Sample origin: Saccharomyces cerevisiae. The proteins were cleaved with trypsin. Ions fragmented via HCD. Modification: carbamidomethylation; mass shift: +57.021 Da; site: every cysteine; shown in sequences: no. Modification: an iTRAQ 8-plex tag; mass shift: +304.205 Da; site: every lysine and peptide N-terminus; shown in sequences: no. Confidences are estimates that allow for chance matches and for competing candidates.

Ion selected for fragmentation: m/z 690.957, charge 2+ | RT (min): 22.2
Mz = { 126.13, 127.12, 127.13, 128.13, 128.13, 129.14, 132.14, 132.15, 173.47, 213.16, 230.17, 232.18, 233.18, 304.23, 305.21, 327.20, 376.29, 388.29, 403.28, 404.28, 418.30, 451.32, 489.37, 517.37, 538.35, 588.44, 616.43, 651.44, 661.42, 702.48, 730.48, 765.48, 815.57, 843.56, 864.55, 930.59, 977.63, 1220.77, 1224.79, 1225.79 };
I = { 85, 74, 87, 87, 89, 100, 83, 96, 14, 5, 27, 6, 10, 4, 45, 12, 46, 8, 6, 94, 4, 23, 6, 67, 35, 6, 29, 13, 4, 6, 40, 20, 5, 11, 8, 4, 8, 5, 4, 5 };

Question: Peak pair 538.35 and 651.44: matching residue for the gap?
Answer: Subtraction gives 113.09, which matches the residue mass of leucine or isoleucine (L/I) (113.08).

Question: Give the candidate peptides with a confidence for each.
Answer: VLVNISK (confidence 0.99)

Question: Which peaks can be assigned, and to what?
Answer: 305.21 is cleaved tag; 327.20 is internal-LVN; 376.29 is a1; 404.28 is b1; 451.32 is y1; 489.37 is a2; 517.37 is b2; 538.35 is y2; 588.44 is a3; 616.43 is b3; 651.44 is y3; 702.48 is a4; 730.48 is b4; 765.48 is y4; 815.57 is a5; 843.56 is b5; 864.55 is y5; 930.59 is b6; 977.63 is y6

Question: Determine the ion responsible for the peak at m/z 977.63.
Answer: The signal at m/z 977.63 is annotated y6: the last 6 residues (LVNISK), charge 1+.